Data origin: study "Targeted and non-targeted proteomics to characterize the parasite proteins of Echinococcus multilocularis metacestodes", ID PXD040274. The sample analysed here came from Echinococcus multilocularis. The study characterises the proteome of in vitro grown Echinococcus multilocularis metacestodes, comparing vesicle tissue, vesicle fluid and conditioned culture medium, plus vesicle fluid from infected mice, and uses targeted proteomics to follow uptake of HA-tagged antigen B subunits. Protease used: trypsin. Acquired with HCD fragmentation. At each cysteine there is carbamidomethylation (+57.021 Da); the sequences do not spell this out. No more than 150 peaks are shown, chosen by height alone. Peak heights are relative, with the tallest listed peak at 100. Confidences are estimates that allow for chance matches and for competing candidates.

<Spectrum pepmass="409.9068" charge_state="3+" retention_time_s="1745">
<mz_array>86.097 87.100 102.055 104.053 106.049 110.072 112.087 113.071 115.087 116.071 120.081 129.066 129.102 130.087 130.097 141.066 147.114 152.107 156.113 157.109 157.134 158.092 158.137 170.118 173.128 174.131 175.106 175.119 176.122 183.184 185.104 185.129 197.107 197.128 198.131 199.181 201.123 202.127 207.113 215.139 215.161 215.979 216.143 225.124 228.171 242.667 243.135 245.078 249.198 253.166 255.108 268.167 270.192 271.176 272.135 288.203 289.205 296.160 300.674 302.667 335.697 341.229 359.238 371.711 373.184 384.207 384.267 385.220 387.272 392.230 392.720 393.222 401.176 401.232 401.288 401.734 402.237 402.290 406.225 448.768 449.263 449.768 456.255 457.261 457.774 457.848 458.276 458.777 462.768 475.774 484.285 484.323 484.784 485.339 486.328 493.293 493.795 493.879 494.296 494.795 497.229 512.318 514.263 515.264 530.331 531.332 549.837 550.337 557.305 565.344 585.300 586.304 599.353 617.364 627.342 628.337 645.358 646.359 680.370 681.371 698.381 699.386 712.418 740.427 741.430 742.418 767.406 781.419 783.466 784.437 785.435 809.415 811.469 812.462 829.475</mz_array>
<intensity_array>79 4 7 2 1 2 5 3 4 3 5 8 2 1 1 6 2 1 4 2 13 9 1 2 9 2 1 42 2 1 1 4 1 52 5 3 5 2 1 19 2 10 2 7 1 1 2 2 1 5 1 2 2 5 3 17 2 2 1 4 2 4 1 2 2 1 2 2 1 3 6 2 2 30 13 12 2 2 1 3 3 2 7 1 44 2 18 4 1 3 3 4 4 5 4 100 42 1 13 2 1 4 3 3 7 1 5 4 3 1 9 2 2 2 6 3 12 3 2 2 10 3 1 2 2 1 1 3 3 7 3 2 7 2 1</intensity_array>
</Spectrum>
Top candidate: ELALRDELIR (prob. 99%)
Mass error: +0.2 ppm
Bonds covered: 9 of 9
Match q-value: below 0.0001
Taxon: Echinococcus multilocularis
Observed mass: 1226.699 Da
Residues the ladder does not order: none
Peak annotations: 86.097 immonium L/I, 87.100 immonium L/I 13C, 102.055 a1, 112.087 immonium R-NH3, 157.109 y1-H2O, 157.134 int. LA-CO, 158.092 y1-NH3, 158.137 int. LA-CO 13C, 175.119 y1, 176.122 y1 13C, 185.129 int. LA, 215.139 a2, 216.143 a2 13C, 225.124 b2-H2O, 243.135 b2, 245.078 int. DE, 270.192 y2-H2O, 271.176 y2-NH3, 272.135 int. RD, 288.203 y2, 289.205 y2 13C, 296.160 b3-H2O, 341.229 int. ALR, 385.220 int. LRD, 392.230 y6-H2O^2, 392.720 y6-NH3^2, 393.222 y6-NH3^2 13C, 401.176 int. RDE, 401.232 y6^2, 401.288 y3, 401.734 y6^2 13C, 402.237 y6^2 13C2, 402.290 y3 13C, 448.768 y7-H2O^2, 449.263 y7-NH3^2, 449.768 y7-NH3^2 13C, 456.255 int. ALRD, 457.261 int. ALRD 13C, 457.774 y7^2, 458.276 y7^2 13C, 458.777 y7^2 13C2, 484.285 y8-H2O^2, 484.784 y8-NH3^2, 493.293 y8^2, 493.795 y8^2 13C, 494.296 y8^2 13C2, 494.795 y8^2 13C3, 512.318 y4-H2O, 514.263 int. LRDE, 530.331 y4, 531.332 y4 13C, 549.837 y9^2, 550.337 y9^2 13C, 565.344 b5-H2O, 627.342 y5-H2O, 628.337 y5-NH3, 645.358 y5, 646.359 y5 13C, 680.370 b6-H2O, 681.371 b6-H2O 13C, 698.381 b6, 699.386 b6 13C, 784.437 y6-NH3, 785.435 y6-NH3 13C, 809.415 b7-H2O